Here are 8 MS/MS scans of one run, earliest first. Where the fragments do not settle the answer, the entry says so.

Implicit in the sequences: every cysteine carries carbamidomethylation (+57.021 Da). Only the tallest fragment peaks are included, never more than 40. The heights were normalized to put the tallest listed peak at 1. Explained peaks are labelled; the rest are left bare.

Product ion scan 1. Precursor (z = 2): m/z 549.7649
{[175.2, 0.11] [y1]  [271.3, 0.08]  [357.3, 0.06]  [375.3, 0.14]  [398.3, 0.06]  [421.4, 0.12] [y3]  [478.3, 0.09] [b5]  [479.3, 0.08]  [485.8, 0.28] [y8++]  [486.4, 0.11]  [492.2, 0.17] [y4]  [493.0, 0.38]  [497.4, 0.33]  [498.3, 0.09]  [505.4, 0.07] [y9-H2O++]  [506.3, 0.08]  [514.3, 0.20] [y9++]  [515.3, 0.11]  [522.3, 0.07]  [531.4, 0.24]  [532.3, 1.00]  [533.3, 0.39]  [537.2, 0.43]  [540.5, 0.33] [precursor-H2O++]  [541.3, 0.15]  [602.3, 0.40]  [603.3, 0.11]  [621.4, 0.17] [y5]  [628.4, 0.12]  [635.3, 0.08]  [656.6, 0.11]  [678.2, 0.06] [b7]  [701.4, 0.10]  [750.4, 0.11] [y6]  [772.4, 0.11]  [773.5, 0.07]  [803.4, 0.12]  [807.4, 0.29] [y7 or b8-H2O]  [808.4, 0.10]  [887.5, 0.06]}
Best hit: AGYGEEAFVR, 99%
Monoisotopic mass: 1097.5142 Da | Bond coverage: 7 of 9 | Source protein: Copper-containing nitrite reductase (CHLRE_08g360550v5, A0A2K3DGH0) | Termini: one end was not made by the enzyme

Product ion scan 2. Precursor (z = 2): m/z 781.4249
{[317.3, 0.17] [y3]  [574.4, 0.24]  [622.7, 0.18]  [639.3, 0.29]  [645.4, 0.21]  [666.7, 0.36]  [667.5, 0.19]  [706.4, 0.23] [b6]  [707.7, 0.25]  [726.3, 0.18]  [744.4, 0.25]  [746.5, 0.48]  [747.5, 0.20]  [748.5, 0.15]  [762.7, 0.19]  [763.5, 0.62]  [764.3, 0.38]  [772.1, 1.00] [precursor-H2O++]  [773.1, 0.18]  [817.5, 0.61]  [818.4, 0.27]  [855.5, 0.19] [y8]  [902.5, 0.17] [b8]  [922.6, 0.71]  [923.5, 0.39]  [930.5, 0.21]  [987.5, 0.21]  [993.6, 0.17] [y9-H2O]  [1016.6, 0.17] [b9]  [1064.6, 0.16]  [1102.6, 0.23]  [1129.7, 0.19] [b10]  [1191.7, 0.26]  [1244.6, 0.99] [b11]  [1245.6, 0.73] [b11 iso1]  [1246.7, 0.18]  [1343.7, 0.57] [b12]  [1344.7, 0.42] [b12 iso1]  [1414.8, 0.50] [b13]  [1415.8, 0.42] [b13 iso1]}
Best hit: GSLYERPVNIDVAK picked at isotope +1, 99%
Monoisotopic mass: 1559.8308 Da | Bond coverage: 7 of 13 | Source protein: Arginine deiminase (CHLRE_08g360350v5, A0A2K3DGF0)

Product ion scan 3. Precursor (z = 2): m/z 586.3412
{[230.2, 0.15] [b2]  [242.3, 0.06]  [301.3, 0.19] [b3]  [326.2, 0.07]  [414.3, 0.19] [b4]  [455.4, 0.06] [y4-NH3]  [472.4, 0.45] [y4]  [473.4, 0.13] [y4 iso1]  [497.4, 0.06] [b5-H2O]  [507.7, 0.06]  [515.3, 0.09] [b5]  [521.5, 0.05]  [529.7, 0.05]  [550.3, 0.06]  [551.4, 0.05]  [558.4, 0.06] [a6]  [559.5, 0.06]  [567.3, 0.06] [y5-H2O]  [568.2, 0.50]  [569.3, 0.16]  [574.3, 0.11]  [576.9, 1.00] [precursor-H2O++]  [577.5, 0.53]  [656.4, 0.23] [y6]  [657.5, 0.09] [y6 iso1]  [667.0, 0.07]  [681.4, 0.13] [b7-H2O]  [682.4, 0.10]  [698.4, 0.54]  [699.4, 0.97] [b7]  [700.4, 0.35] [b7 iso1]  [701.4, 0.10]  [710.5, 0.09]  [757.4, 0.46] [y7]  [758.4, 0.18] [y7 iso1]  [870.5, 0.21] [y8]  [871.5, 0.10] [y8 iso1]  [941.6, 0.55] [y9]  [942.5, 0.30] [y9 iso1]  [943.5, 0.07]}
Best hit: TQALTALPEVK picked at isotope +1, 99%
Monoisotopic mass: 1169.6656 Da | Bond coverage: 5 of 10 | Source protein: protein disulfide-isomerase (CHLRE_07g326600v5, A0A2K3DJK2)

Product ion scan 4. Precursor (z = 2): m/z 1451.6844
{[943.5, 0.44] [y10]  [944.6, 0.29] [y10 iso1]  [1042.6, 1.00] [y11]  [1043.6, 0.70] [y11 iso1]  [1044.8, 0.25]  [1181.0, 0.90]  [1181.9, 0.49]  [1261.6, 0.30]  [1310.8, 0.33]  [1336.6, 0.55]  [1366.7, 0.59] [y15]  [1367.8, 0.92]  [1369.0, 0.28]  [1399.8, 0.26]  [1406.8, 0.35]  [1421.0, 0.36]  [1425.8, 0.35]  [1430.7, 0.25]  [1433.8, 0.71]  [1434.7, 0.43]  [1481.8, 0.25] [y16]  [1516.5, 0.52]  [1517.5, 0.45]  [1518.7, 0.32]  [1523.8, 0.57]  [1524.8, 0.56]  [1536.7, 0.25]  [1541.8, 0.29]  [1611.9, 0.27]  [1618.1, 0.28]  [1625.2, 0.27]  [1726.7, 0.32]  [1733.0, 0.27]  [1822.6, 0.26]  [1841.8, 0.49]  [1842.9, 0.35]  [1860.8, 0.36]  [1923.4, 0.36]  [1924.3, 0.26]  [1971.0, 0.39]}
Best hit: QAFEVEVEEDDEDGPAVVQDAALAAAGR picked at isotope +1, 60%

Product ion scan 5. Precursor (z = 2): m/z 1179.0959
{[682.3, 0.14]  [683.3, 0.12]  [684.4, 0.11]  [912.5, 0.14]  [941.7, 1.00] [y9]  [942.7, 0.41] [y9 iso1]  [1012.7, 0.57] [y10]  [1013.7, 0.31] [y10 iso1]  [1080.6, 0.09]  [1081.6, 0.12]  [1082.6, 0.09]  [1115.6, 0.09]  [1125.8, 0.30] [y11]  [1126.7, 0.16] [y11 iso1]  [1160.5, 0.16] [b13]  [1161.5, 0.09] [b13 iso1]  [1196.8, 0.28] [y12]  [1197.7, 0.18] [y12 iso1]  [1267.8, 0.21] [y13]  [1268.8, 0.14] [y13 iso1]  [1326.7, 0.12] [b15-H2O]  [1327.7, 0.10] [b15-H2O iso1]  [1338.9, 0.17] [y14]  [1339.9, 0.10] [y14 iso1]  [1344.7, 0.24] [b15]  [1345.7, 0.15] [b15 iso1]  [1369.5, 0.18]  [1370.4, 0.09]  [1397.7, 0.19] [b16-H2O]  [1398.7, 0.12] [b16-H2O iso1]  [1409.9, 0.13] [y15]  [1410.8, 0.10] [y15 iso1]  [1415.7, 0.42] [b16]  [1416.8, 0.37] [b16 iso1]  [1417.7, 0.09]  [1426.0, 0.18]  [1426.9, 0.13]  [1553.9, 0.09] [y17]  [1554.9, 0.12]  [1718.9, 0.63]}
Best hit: GAFEEGPDGSAAAALAPLSVLDAAR picked at isotope +1, 90%
Monoisotopic mass: 2355.1707 Da | Bond coverage: 8 of 24 | Source protein: Uncharacterized protein (CHLRE_03g167250v5, A0A2K3DWU0)

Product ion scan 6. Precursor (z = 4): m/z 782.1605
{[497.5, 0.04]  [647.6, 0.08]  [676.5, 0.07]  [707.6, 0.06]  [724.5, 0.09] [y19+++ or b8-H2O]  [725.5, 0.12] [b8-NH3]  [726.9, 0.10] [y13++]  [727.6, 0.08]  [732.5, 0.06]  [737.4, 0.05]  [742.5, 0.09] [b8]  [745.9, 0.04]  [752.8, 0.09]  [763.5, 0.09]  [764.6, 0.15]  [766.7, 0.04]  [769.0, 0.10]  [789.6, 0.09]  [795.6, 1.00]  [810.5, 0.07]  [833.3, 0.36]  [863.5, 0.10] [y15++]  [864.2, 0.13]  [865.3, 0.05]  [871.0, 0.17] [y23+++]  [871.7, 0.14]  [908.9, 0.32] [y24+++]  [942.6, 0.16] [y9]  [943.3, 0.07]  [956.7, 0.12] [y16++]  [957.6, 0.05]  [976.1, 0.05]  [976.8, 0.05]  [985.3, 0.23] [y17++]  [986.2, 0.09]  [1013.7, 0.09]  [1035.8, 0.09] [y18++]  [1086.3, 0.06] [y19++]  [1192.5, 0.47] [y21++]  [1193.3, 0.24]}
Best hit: AGATTLNIPDTTGWCLPHEFGELIAAIKK picked at isotope +1, 90%
Monoisotopic mass: 3123.6063 Da | Bond coverage: 10 of 28 | Source protein: 2-isopropylmalate synthase (CHLRE_06g258733v5, A0A2K3DMI3)

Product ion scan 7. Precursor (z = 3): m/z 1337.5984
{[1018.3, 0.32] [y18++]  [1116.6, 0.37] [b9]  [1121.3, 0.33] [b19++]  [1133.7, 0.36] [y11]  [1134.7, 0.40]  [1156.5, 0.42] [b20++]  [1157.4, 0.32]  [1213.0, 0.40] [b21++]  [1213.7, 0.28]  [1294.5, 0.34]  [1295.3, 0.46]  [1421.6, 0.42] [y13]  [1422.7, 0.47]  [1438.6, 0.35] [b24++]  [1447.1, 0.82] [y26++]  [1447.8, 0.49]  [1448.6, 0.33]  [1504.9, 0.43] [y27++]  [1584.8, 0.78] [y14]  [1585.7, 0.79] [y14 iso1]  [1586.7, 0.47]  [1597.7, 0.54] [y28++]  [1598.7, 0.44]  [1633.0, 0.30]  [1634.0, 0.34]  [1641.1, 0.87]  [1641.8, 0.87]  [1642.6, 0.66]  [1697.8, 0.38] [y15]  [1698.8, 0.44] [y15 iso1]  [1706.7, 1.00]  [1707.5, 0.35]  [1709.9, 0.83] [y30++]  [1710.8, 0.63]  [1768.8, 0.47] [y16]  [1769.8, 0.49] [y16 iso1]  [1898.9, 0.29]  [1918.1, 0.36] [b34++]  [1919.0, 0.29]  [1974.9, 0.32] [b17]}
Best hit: AFDAWHSWDSN(deam)PLYALVHEAIYCQGGEASNWAADR picked at isotope +2, 80%

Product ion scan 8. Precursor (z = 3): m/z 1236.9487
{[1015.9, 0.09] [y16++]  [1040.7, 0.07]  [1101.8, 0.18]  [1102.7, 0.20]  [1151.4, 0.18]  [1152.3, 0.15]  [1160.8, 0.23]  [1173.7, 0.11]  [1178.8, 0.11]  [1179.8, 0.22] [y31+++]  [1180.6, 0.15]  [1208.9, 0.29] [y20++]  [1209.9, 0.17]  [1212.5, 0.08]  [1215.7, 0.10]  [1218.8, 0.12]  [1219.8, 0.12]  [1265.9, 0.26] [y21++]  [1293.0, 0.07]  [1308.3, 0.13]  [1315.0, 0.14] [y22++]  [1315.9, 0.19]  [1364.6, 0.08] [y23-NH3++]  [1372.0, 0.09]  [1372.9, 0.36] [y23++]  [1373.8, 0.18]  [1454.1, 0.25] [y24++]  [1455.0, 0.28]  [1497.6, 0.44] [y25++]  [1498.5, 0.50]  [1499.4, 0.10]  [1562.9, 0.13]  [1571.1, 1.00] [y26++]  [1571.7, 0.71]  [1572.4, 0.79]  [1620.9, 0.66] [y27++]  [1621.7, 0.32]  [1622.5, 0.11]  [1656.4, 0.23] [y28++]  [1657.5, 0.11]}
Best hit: GLGPAAVFSYDVLDVGDTWVN(deam)TLHQYEVELQNR picked at isotope +2, 40%; else GLGPAAVFSYDVLDVGDTWVNTLHQYEVELQN(deam)R picked at isotope +2, 30%; else GLGPAAVFSYDVLDVGDTWVNTLHQYEVELQ(deam)NR picked at isotope +2, 10%; else GLGPAAVFSYDVLDVGDTWVNTLHQ(deam)YEVELQNR picked at isotope +2, 5%
Source protein: Uncharacterized protein (CHLRE_01g025400v5, A0A2K3E6E5)

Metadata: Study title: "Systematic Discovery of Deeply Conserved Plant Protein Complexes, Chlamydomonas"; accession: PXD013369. Organism: Chlamydomonas reinhardtii. Sample conditions: run type: fraction series; material: whole cells; fraction: 50. The peptides come from proteins digested with trypsin. Fragmentation was done with CID. Low-resolution MS/MS; allow 0.5 m/z on fragment masses.